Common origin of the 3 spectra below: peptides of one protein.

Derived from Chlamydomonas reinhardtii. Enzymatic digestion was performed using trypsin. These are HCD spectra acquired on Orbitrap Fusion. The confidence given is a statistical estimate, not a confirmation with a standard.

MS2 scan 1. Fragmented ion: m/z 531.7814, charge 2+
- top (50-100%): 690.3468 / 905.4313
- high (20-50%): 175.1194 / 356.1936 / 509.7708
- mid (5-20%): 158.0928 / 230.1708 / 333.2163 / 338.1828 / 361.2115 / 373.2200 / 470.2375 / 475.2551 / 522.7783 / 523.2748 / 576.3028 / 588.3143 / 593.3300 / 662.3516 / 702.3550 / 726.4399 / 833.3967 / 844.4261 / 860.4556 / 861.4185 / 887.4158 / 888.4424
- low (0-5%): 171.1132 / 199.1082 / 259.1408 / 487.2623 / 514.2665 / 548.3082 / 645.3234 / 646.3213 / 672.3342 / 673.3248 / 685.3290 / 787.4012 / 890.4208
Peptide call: (tmt)-MNTNPTR
Certainty: firm
Other possibilities: n/a
Annotated peaks:
690.35,b4
175.12,y1
356.19,y3-NH3
888.44,b6
230.17,intact tag
702.36,y6
523.27,p-NH3^2
576.30,b3
522.78,p-H2O^2
662.35,a4
373.22,y3
361.21,b1
475.26,b2
470.24,y4-NH3
860.46,a6
333.22,a1
588.31,y5
158.09,y1-NH3
548.31,a3
487.26,y4
672.33,b4-H2O
259.14,y2-NH3
171.11,PT-CO internal
673.32,b4-NH3
685.33,y6-NH3
787.40,b5
199.11,PT internal

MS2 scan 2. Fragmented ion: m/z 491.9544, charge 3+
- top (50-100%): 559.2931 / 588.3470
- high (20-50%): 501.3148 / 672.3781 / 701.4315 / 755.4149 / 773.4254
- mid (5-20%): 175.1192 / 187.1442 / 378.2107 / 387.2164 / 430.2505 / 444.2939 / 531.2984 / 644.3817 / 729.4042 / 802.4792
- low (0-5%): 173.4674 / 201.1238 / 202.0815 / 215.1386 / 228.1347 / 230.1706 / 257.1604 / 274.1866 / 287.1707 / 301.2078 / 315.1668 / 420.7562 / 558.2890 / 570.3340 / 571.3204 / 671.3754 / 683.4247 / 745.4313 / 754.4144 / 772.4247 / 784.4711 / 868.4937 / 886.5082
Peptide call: (tmt)-AEEITISGGLVR
Certainty: firm
Other possibilities: n/a
Annotated peaks:
588.35,y6
559.29,b3
773.43,b5
755.41,b5-H2O
501.31,y5
672.38,b4
701.43,y7
802.48,y8
444.29,y4
430.25,b2
187.14,IT-CO internal
175.12,y1
531.30,a3
644.38,a4
315.17,ISGG internal
257.16,y2-NH3
745.43,a5
301.21,b1
886.51,b6
571.32,y6-NH3
215.14,IT internal
570.33,y6-H2O
201.12,IS internal
274.19,y2
868.49,b6-H2O
784.47,y8-H2O
230.17,intact tag
683.42,y7-H2O
228.13,GGL internal
202.08,SGG internal

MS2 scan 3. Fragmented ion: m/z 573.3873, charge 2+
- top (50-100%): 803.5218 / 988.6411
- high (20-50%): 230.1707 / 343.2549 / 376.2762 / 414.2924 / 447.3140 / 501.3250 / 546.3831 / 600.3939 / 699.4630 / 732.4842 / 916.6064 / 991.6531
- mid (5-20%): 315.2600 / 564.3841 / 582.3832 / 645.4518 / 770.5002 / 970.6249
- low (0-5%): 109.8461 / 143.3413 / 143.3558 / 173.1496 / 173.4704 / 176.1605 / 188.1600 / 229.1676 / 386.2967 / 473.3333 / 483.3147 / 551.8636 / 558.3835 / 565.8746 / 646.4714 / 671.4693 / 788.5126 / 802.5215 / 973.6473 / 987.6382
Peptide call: (tmt)-LASVVAK(tmt)
Certainty: firm
Other possibilities: n/a
Annotated peaks:
803.52,y6
230.17,intact tag
343.25,b1
546.38,y3
732.48,y5
447.31,y2
600.39,b4
699.46,b5
414.29,b2
501.33,b3
376.28,y1
315.26,a1
770.50,b6
645.45,y4
564.38,p-H2O^2
582.38,b4-H2O
386.30,a2
473.33,a3
483.31,b3-H2O
671.47,a5

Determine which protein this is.
60S ribosomal protein L13a (CHLRE_12g532550v5, A0A2K3D4X3).

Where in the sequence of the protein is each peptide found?
LASVVAK (5-11), AEEITISGGLVR (24-35), MNTNPTR (48-54).

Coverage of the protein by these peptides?
They account for 26 of the protein's 173 residues (15%).